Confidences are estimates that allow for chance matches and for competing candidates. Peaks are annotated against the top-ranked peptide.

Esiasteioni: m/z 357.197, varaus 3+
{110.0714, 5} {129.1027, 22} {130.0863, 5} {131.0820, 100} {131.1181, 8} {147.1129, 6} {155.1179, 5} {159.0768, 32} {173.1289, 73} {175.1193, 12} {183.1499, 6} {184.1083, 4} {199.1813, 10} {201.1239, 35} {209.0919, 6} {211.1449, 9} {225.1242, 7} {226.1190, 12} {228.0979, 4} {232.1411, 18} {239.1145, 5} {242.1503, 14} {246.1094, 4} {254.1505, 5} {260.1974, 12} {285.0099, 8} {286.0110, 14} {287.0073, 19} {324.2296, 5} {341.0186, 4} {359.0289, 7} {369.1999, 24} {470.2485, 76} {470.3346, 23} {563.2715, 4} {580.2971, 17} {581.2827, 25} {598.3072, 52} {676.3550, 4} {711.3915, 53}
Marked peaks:
ion	m/z
y1 +R	175.1193
y2 +G	232.1411
y3 +H	369.1999
y4 +T	470.2485
y5 +Q	598.3072
y6 +L	711.3915
b2 +SA	159.0768
b3 +S	246.1094
y5-H2O	580.2971
y5-NH3	581.2827
b3-H2O	228.0979
a2	131.0820
int. SL-CO	173.1289
int. SL	201.1239
int. TH	239.1145
int. LQ	242.1503
imm. H	110.0714
Suggested sequence: SASLLQTHGR (99%)
Mods: none; Elemental formula: C44H76N16O15; Calculated monoisotopic mass: 1068.5676 Da; Share of listed intensity explained: 73%; From protein: Zinc finger protein 433 (ZNF433, Q8N7K0); Protein positions: 433-442; Neutral mass: 1068.569 Da; Order not fixed by the main ion series: S1-A2

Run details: The biological material was derived from Homo sapiens. The protease here was trypsin. Precursor fragmentation: HCD.